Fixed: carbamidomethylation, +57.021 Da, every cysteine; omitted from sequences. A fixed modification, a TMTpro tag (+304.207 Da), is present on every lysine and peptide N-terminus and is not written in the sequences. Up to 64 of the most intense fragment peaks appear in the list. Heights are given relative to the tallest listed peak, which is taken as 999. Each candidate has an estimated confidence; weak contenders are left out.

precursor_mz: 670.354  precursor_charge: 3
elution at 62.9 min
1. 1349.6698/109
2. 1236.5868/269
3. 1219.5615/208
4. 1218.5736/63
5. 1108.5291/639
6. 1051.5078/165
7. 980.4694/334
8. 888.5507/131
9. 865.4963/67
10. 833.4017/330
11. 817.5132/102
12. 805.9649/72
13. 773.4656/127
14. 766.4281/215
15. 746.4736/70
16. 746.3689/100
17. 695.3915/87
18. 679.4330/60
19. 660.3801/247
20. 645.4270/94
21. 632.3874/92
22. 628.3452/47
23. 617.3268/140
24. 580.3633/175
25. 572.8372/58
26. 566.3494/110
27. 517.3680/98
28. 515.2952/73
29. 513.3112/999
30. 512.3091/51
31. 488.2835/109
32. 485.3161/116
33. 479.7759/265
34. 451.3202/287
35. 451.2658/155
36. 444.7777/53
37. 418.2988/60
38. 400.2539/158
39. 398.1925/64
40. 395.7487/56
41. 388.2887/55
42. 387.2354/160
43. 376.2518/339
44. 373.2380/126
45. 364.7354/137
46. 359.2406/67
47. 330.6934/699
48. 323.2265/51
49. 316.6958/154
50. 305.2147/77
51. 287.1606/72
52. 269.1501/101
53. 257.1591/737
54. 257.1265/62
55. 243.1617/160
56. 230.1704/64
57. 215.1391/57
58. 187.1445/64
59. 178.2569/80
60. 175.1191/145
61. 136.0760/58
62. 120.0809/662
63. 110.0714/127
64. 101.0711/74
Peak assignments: 175.1191 = y1 +R | 359.2406 = y3 +LA | 488.2835 = y4 +E | 617.3268 = y5 +E | 746.3689 = y6 +E | 833.4017 = y7 +S | 980.4694 = y8 +F | 1051.5078 = y9 +A | 1108.5291 = y10 +G | 1236.5868 = y11 +Q | 1349.6698 = y12 +L | 376.2518 = b1 +A | 513.3112 = b2 +H | 257.1591 = b2^2+ | 660.3801 = b3 +F | 330.6934 = b3^2+ | 773.4656 = b4 +L | 387.2354 = b4^2+ | 451.2658 = b5^2+ +Q | 479.7759 = b6^2+ +G | 515.2952 = b7^2+ +A | 1218.5736 = y11-H2O | 1219.5615 = y11-NH3 | 485.3161 = a2 | 632.3874 = a3 | 257.1265 = int(QGA) | 101.0711 = Imm-Q | 110.0714 = Imm-H | 120.0809 = Imm-F | 305.2147 = cleaved tag
Peptide candidates: {"AHFLQGAFSEEELAR": "99%"}
Elemental formula: C84[13C]7H138N22[15N]2O27
Calculated monoisotopic mass: 2008.0339 Da
Explained intensity: 70%
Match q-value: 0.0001
Precursor neutral mass: 2008.040 Da
Residues the ladder does not order: L13-A14

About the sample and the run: Species of origin: Mus musculus. Proteins were proteolysed with trypsin. The peptide ions were fragmented by HCD; the mass spectrometer was Orbitrap Fusion Lumos.